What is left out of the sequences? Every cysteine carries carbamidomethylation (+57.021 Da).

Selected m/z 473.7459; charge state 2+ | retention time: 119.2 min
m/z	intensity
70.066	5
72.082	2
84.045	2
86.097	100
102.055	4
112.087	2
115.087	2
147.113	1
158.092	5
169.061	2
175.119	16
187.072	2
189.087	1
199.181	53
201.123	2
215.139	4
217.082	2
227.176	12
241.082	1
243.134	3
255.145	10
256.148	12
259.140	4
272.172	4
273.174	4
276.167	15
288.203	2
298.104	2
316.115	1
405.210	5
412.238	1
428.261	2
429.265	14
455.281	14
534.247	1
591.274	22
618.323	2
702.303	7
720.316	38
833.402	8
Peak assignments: 86.097 imm L/I, 199.181 a2, 720.316 y6, 591.274 y5, 175.119 y1, 276.167 y2, 227.176 b2, 833.402 y7, 702.303 y6-H2O, 405.210 y3, 158.092 y1-NH3, 215.139 int. LE-CO, 102.055 imm E, 259.140 y2-NH3, 243.134 int. LE, 187.072 int. EG, 298.104 int. EGE-H2O, 112.087 imm R-NH3, 169.061 int. EG-H2O, 84.045 imm E-H2O, 534.247 y4, 316.115 int. EGE
Peptide call: LLEGEETR (secure, 99%)
Molecular formula: C39H67N11O16 | Calculated monoisotopic mass: 945.4767 Da | Cleavages seen: 7 of 7 | Precursor neutral mass: 945.477 Da | Residues the ladder does not order: none

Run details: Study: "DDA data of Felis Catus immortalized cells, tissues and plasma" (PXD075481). Biological source: Felis catus. Sample details: material: brain tissue; health: healthy. Proteins were proteolysed with trypsin. The mass spectrometer used was Q Exactive HF, with HCD as the fragmentation method.